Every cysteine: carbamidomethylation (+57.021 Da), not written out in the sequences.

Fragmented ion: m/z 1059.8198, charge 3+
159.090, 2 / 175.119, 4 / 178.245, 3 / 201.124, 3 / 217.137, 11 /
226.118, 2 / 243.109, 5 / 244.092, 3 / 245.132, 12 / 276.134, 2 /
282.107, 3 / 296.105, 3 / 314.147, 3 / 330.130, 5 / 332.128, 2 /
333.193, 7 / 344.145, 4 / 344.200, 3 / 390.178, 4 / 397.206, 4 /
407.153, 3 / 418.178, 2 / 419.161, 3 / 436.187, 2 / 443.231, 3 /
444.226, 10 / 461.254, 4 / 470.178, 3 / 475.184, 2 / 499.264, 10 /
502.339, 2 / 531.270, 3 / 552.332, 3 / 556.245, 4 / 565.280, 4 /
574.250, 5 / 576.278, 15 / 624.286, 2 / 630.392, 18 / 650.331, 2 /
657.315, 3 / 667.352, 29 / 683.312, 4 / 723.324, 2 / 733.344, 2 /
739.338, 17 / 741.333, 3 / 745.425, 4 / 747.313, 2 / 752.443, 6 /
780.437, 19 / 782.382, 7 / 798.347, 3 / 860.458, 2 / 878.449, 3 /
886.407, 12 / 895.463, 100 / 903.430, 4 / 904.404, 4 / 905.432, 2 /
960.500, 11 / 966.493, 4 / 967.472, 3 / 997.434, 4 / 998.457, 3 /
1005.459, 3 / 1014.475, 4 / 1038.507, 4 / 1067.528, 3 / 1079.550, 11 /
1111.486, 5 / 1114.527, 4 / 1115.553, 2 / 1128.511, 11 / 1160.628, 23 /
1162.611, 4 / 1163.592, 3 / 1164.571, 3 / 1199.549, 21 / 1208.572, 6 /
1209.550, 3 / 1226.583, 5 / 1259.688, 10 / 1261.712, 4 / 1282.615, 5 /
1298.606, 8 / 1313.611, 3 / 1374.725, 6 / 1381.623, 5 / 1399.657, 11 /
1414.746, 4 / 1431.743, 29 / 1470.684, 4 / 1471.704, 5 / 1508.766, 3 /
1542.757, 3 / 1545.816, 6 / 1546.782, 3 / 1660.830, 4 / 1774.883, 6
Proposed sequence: IDNRPALDPSM(+15.99)SCYAATVANQFYDQWK [secure]
Elemental formula: C139H205N37O45S2
Share of listed intensity explained: 56%
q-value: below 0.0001
From protein: Uncharacterized protein (g.19874, A0A1B6FZZ3)
Neutral mass: 3176.438 Da
Order not fixed by the main ion series: I1-R4, P5-A6, P9-S10, C13-A15, W26-K27
Fragment annotation:
| m/z | ion |
|---|---|
| 159.090 | imm(W) |
| 201.124 | a2+ |
| 243.109 | int. NQ |
| 244.092 | int. DQ |
| 276.134 | int. QF |
| 314.147 | int. ANQ |
| 332.128 | int. PSM(+15.99) |
| 333.193 | y2+ |
| 390.178 | int. NQF |
| 397.206 | int. PALD |
| 407.153 | int. YDQ |
| 419.161 | int. PSM(+15.99)S |
| 444.226 | y3-NH3+ |
| 461.254 | y3+ |
| 499.264 | b4+ |
| 531.270 | b10-H2O++ |
| 556.245 | y8-NH3++ |
| 576.278 | y4+ |
| 650.331 | b6-NH3+ |
| 657.315 | b12++ |
| 667.352 | b6+ |
| 739.338 | y5+ |
| 752.443 | a7+ |
| 780.437 | b7+ |
| 878.449 | b8-NH3+ |
| 886.407 | y6+ |
| 895.463 | b8+ |
| 997.434 | y7-NH3+ |
| 1014.475 | y7+ |
| 1079.550 | b10+ |
| 1111.486 | y8-NH3+ |
| 1128.511 | y8+ |
| 1199.549 | y9+ |
| 1208.572 | b11-H2O+ |
| 1209.550 | b11-NH3+ |
| 1226.583 | b11+ |
| 1298.606 | y10+ |
| 1313.611 | b12+ |
| 1399.657 | y11+ |
| 1470.684 | y12+ |

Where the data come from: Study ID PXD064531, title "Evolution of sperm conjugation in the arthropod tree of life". Experimental condition: organism: Cuerna striata; material: spermatostyles (pooled from several males); extract: SDS-PAGE gel slice, in-gel tryptic digest; fraction: gel slice 4. The proteins had been digested by trypsin. The mass spectrometer used for acquisition was Orbitrap Fusion Lumos.